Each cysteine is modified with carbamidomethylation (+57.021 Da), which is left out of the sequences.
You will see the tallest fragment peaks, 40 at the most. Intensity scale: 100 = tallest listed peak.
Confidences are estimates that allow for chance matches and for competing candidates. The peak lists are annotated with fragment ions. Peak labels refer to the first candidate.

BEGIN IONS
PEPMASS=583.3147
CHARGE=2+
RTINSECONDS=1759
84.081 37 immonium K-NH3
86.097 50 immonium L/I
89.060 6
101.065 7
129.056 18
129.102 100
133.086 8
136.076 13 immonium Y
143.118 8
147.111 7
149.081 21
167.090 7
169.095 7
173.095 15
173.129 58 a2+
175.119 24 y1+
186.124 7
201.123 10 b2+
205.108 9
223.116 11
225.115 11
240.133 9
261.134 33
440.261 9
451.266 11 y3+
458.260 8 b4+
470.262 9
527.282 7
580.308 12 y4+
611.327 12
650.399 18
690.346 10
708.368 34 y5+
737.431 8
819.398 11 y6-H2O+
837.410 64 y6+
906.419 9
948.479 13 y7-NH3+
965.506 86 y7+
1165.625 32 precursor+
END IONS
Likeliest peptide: SLKEQEYLR
Confidence: 99%
PTMs: none | Molecular formula: C51H84N14O17 | Calculated mass: 1164.6139 Da | Share of listed intensity explained: 56% | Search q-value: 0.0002 | Protein match: Uncharacterized protein (LOC112290493, A9TG04)

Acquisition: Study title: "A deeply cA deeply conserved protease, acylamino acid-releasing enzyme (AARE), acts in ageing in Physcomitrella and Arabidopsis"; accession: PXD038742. Experimental condition: organism: Physcomitrella patens. The digesting enzyme was trypsin. Spectra were acquired on Q Exactive.